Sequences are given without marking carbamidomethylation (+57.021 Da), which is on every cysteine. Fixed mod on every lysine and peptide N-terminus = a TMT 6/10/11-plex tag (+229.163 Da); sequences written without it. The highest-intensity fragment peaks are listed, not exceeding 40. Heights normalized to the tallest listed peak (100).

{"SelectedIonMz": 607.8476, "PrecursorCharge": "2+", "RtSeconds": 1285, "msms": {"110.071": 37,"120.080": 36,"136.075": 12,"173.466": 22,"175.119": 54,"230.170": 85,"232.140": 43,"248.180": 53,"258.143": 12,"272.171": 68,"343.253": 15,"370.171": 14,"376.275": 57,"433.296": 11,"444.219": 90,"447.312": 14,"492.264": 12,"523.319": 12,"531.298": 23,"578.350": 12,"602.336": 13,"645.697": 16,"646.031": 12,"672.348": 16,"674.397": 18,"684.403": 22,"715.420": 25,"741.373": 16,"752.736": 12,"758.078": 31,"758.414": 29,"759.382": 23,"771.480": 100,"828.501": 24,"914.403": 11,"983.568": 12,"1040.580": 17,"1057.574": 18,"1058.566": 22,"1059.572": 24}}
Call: SVDALLPDR, probability 0.99
PTMs: only the fixed ones; Calculated mass: 1213.6869 Da; Protein: Arginine N-methyltransferase 2-like protein (CTHT_0057220, G0SCH2); Location: 279-287; Organism: Chaetomium thermophilum; Neutral mass: 1213.681 Da
Assigned peaks: 175.12 [y1] | 230.17 [cleaved tag] | 370.17 [y3-NH3] | 531.30 [b3] | 602.34 [b4] | 684.40 [y6] | 715.42 [b5] | 828.50 [b6] | 1040.58 [b8]

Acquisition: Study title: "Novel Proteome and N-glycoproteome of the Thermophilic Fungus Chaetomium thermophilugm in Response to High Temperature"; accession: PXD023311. Sample species: Thermochaetoides thermophila. Experimental condition: strain: CGMCC 3.17990; material: mycelium; medium: CCM medium; time: 3 days growth; temperature: 30, 50 and 55 °C mixed in one TMT set; fraction: 16. Protein cleavage by trypsin. These are HCD spectra acquired on Q Exactive Plus.